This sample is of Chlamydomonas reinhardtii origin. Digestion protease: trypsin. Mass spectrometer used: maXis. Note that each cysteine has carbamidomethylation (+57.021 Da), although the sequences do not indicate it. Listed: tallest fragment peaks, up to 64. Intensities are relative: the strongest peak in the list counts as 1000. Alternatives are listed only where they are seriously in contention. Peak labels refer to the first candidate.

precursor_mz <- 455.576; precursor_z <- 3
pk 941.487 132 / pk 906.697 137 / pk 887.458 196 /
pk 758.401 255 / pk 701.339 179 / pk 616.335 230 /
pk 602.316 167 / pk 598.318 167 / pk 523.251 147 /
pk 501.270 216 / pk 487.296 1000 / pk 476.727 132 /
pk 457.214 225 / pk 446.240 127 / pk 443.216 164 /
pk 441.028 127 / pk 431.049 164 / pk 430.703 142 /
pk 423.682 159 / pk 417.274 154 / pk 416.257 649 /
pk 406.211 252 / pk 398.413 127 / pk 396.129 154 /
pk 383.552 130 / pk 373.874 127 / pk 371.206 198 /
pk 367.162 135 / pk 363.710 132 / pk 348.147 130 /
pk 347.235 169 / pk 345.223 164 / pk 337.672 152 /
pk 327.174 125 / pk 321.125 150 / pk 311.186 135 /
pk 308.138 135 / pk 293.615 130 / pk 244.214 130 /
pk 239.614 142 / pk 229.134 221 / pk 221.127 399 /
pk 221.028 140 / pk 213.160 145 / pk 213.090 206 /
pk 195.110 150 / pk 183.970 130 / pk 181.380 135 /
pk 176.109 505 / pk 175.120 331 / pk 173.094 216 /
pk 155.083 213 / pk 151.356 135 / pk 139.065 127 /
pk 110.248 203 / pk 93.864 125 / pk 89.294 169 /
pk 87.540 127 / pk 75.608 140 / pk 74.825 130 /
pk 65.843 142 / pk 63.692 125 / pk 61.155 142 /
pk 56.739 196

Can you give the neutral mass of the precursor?
The m/z less the proton mass (1.00728), all multiplied by 3, is 1363.706 Da.

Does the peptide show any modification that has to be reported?
No modifications to list.

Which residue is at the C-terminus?
R = arginine.

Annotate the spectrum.
y1+ 175.120, y3+ 345.223, y4+ 416.257, y5+ 487.296, y6+ 616.335, y8+ 758.401, y9+ 887.458, y2-NH3+ 229.134, y6-H2O+ 598.318, b8-H2O++ 430.703, a2+ 221.127

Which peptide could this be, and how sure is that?
FTTKEAAEAAVAR
ID confidence: 99%

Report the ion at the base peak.
The peak at m/z 487.296 is y5+: the last 5 residues (AAVAR), charge 1+.

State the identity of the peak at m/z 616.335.
The peak at m/z 616.335 is y6+: the last 6 residues (EAAVAR), charge 1+.

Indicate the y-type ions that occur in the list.
y1, y3, y4, y5, y6, y8 and y9.